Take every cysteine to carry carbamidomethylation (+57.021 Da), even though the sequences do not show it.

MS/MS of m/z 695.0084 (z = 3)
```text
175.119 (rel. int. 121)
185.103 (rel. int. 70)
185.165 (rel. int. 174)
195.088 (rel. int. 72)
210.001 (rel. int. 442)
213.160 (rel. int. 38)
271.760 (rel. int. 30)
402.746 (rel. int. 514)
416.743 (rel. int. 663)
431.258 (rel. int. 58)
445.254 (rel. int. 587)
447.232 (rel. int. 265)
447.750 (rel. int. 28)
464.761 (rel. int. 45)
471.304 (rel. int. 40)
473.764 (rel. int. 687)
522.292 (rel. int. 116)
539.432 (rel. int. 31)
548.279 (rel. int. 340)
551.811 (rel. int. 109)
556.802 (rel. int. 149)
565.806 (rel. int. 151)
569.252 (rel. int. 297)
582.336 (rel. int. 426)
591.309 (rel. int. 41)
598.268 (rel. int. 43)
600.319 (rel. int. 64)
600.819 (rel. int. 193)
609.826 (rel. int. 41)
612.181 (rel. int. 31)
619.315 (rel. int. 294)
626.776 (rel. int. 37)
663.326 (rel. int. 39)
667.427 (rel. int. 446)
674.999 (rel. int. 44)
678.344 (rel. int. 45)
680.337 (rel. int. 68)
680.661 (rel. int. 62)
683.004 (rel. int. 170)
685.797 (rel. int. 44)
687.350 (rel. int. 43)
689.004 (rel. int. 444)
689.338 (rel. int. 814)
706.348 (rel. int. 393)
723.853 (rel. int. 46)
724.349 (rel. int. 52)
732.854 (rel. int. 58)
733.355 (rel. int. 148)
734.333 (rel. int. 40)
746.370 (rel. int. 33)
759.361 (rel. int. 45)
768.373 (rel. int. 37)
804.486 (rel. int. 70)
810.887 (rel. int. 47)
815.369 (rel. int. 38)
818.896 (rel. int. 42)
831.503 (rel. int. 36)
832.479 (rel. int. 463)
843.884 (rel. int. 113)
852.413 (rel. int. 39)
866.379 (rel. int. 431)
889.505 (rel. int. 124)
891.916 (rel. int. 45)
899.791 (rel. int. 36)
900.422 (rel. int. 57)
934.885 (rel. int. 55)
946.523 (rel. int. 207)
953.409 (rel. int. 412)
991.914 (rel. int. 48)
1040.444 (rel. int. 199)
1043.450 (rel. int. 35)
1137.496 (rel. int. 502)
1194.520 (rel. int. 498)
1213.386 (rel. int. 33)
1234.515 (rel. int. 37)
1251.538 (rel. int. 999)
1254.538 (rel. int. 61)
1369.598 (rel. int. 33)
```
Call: (fo)-RVLGQLHGGPSSCSATGTNR - 0.80
Observed mass: 2082.003 Da
Labelled peaks: y1 (175.119), y4 (447.232), y5 (548.279), y6 (619.315), y7 (706.348), y8 (866.379), y9 (953.409), y10 (1040.444), y11 (1137.496), y11++ (569.252), y12 (1194.520), y13 (1251.538), y16++ (815.369), y17++ (843.884), y18++ (900.422), b1 (185.103), b5 (582.336), b7 (832.479), b7++ (416.743), b8 (889.505), b8++ (445.254), b9 (946.523), b9++ (473.764), b10++ (522.292), b11++ (565.806), b13++ (689.338), b14++ (732.854), b15++ (768.373), b16++ (818.896), y13-NH3 (1234.515), y14-H2O++ (685.797), y18-NH3++ (891.916), b9-H2O++ (464.761), b11-H2O++ (556.802), b12-H2O++ (600.319), b13-H2O++ (680.337), b14-H2O++ (723.853), b15-H2O++ (759.361), a7 (804.486), precursor-H2O+++ (689.004), int. VL-CO (185.165), int. HG (195.088), int. VL (213.160), b14-H2O++ isotope (724.349)

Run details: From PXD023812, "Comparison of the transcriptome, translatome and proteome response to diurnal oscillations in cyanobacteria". The sample is from Synechocystis sp. PCC 6803 substr. GT-I. Recorded for this sample: strain: PCC 6803 substrain GT-I; material: cells; medium: BG-11; setting: turbidostat photobioreactor, artificial day-night light regime, 7% CO2. The protein sample was treated with trypsin for digestion. These are HCD spectra acquired on Q Exactive HF.